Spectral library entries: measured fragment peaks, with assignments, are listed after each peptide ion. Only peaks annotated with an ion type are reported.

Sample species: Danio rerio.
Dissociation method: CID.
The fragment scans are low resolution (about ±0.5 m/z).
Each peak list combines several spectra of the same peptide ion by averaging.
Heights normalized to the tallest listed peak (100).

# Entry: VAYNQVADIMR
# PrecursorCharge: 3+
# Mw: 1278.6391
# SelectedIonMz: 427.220
mass intensity annotation
288.60 13 b5^2
303.20 16 y5^2
306.20 17 y2
338.20 79 b6^2
352.60 9 y6^2
373.60 44 b7^2
419.20 13 y3
422.20 13 b8-18^2
474.20 14 y8^2
487.60 11 b9^2
534.20 61 y4
535.20 17 y4 isotope
555.20 10 y9^2
576.20 62 b5
577.20 24 b5 isotope
605.20 100 y5
606.20 30 y5 isotope
675.40 25 b6
676.40 13 b6 isotope
861.40 7 b8
$$$$
P(correct): 0.99

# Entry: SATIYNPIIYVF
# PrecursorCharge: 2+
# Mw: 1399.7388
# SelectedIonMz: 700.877
mass intensity annotation
264.80 38 y2
427.80 62 y3
518.00 19 b5-18
536.00 89 b5
537.00 29 b5 isotope
541.00 43 y4
650.20 58 b6
691.60 39 precursor-18^2
751.20 78 y6
752.20 25 y6 isotope
860.20 21 b8
865.20 100 y7
866.20 65 y7 isotope
973.40 97 b9
1136.40 82 b10
1137.40 58 b10 isotope
1235.40 52 b11
1236.40 34 b11 isotope
$$$$
P(correct): 0.99

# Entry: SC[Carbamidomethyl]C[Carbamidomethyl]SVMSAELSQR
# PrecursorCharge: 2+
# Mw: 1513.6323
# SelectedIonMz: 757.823
mass intensity annotation
303.20 12 y2
390.20 49 y3
391.20 18 y3 isotope
503.40 63 y4
504.20 14 y4 isotope
576.20 19 b5-18
594.20 16 b5
632.40 64 y5
703.40 69 y6
704.40 21 y6 isotope
707.40 22 b6-18
708.40 11 b6-18 isotope
725.40 12 b6
748.80 31 precursor-18^2
790.60 75 y7
791.40 36 y7 isotope
883.40 14 b8
921.60 100 y8
922.40 56 y8 isotope
1012.40 13 b9
1107.60 48 y10
1108.60 26 y10 isotope
1125.40 22 b10
1267.80 20 y11
$$$$
P(correct): 0.99

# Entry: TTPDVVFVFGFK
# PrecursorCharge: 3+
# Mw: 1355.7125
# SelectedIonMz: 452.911
mass intensity annotation
299.20 16 y5^2
307.20 51 b6^2
351.20 40 y3
372.80 94 y6^2
380.80 18 b7^2
421.40 21 b8-18^2
430.20 35 b8^2
447.00 100 precursor-18^3
494.80 15 b9-18^2
496.20 23 b5-18
498.20 90 y4
499.40 25 y4 isotope
503.80 21 b9^2
514.20 55 b5
577.80 38 y10^2
613.40 53 b6
614.40 16 b6 isotope
744.40 80 y6
745.60 45 y6 isotope
760.40 24 b7
$$$$
P(correct): 0.99

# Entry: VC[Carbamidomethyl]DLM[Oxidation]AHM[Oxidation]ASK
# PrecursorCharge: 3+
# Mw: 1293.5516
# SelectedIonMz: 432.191
mass intensity annotation
260.00 10 b2
375.20 5 b3
460.60 15 y8^2
486.60 17 b8-18^2
509.20 17 y9-18^2
518.20 100 y9^2
589.20 8 y5
598.20 55 y10^2
660.20 7 y6
$$$$
P(correct): 0.99